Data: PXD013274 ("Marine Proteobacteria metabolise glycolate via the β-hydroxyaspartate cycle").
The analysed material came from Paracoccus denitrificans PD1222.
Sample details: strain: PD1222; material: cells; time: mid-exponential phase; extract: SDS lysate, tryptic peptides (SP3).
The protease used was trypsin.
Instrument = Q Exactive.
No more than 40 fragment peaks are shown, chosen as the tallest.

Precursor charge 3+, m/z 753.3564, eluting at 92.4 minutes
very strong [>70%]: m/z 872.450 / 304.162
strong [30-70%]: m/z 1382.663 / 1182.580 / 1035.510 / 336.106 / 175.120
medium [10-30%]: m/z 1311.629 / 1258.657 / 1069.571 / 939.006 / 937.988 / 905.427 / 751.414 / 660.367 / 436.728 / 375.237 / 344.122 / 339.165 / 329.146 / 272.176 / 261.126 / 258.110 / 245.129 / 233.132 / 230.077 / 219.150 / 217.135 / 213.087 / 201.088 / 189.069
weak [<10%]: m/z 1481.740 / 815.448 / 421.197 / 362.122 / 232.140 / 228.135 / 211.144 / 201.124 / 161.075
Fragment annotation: 175.120 [y1] | 304.162 [y2] | 660.367 [y5] | 872.450 [y7] | 436.728 [y7++] | 1035.510 [y8] | 1182.580 [y9] | 1311.629 [y10] | 1382.663 [y11] | 1481.740 [y12] | 905.427 [y15++] | 189.069 [b2] | 336.106 [b3] | 161.075 [a2] | 201.088 [int. AE] | 213.087 [int. PD] | 228.135 [int. QV] | 233.132 [int. M(+15.99)L-CO] | 258.110 [int. EQ] | 261.126 [int. M(+15.99)L] | 329.146 [int. AEQ]
Candidate: GMM(+15.99)LAEQVAEFYPDLKDER
Estimated confidence: 95%
Modified residues: oxidation on M3 | Formula: C98H152N24O33S2 | Monoisotopic mass: 2257.0395 Da | Error: +3.5 ppm | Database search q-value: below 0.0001 | Taxon: Paracoccus denitrificans | Residues whose order the peaks leave open: G1-M2, A5-Q7, P13-D14, L15-D17